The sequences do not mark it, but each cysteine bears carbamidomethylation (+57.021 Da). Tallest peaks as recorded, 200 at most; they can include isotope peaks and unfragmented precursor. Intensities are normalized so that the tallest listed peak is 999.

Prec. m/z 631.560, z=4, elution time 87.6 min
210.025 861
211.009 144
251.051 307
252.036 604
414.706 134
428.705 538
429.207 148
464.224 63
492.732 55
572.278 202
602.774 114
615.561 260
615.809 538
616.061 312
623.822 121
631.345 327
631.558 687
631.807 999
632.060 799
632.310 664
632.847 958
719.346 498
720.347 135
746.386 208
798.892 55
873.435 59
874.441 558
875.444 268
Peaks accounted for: y15++ (798.892), b5 (572.278), b6 (719.346), b7++ (428.705), b8++ (464.224), b9++ (492.732), b11++ (602.774), parent-CH4SO++++ (615.561), parent++++ (631.558), b7++ 13C (429.207), parent-CH4SO++++ 13C (615.809), parent-CH4SO++++ 13C2 (616.061), parent++++ 13C (631.807), parent++++ 13C2 (632.060), parent++++ 13C3 (632.310), b6 13C (720.347)
Top candidate: QRGTEFHAGYGVGM[Oxidation]GKDHTLFAK 90%
PTMs: oxidation on M14; Monoisotopic mass: 2522.2125 Da; Share of listed intensity explained: 57%; Protein match: Large ribosomal subunit protein bL27 (rpmA, Q88Q09); Neutral mass: 2522.211 Da; Residues the ladder does not order: Q1-E5, Y10-G11, V12-K23

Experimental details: The sample was obtained from Pseudomonas putida KT2440. Conditions of this sample: strain: PaW85 (KT2440 isogenic); material: whole cells; genotype: truA deletion; medium: M9 glucose + casamino acids; time: mid-log phase. Proteins were cut into peptides with trypsin. Data were collected on LTQ Orbitrap XL.